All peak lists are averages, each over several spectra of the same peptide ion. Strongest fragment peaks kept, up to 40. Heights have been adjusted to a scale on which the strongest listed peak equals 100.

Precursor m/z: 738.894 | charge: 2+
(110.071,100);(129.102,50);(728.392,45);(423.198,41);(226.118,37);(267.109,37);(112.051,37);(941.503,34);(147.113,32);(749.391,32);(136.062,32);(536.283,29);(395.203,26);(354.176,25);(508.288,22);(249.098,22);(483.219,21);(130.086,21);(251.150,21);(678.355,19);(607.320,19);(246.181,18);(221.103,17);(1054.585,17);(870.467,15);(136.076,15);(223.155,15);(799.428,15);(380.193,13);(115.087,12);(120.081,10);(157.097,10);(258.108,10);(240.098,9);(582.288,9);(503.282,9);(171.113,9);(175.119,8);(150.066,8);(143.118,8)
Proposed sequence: GVEHLAAAPQQEVK (0.99)
Formula: C64H105N19O21
Share of listed intensity explained: 83%
Fragment assignments: 147.113 [y1 +K] | 246.181 [y2 +V] | 503.282 [y4 +QE] | 728.392 [y6 +PQ] | 799.428 [y7 +A] | 870.467 [y8 +A] | 941.503 [y9 +A] | 1054.585 [y10 +L] | 157.097 [b2 +GV] | 423.198 [b4 +EH] | 536.283 [b5 +L] | 607.320 [b6 +A] | 678.355 [b7 +A] | 749.391 [b8 +A] | 130.086 [y1-17] | 129.102 [a2] | 395.203 [a4] | 508.288 [a5] | 223.155 [int. HL-28] | 226.118 [int. PQ] | 240.098 [int. QE-18] | 249.098 [int. EH-18] | 251.150 [int. HL] | 258.108 [int. QE] | 267.109 [int. EH] | 354.176 [int. PQQ] | 380.193 [int. EHL] | 483.219 [int. PQQE] | 582.288 [int. PQQEV] | 110.071 [imm(H)]

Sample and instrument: Species: Escherichia coli. Fragmentation used: HCD.